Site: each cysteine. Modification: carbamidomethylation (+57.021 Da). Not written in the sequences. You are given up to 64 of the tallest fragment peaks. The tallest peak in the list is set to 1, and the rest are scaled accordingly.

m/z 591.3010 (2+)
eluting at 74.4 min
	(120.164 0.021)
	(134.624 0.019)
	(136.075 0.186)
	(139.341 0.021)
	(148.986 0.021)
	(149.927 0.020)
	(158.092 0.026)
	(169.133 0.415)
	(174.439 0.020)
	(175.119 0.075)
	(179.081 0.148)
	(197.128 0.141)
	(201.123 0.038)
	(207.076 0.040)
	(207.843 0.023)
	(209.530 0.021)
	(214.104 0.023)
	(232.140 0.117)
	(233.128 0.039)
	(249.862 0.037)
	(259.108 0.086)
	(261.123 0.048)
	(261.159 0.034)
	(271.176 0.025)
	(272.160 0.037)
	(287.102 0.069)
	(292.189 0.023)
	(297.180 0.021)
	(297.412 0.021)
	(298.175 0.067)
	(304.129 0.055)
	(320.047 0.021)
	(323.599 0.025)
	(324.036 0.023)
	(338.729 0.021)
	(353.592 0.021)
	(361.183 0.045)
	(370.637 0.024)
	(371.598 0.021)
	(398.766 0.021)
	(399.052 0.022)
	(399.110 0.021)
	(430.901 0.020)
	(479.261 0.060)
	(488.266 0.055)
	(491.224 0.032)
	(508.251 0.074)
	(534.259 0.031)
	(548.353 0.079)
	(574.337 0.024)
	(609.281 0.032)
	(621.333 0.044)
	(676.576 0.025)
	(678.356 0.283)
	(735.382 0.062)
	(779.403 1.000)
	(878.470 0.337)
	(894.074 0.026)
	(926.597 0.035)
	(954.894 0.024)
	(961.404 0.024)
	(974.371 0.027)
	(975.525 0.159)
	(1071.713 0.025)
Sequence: [Carbamyl]-YPVTGLFEGR
Confidence: confident
Competing matches: none found
Monoisotopic mass: 1180.5877 Da | Precursor error: -0.2 ppm | Matched intensity: 74% | Bond coverage: 9 of 9 | From protein: Myomesin-2 (MYOM2, P54296) | Location: 442-451 | Taxon: Homo sapiens | Neutral mass: 1180.587 Da | Stretches of unproven order: none
Peak assignments: y1 175.119, y2 232.140, y3 361.183, y4 508.251, y5 621.333, y6 678.356, y7 779.403, y8 878.470, y9 975.525, y9^2 488.266, b1 207.076, b2 304.129, y1-17 158.092, y4-17 491.224, y9-18^2 479.261, a1 179.081, int PV-28 169.133, int PV 197.128, int VT 201.123, int LF 261.159, int TGL 272.160, int PVT 298.175, Y immonium 136.075

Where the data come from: The sample was sourced from Homo sapiens. The sample: clinical group: histologically normal; time: adult; material: heart; extract: basic reversed-phase peptide fractionation; method: basic reversed-phase fractionation, LTQ Orbitrap Elite; fraction: 17. Digestion was done with trypsin. The spectra were recorded with HCD fragmentation.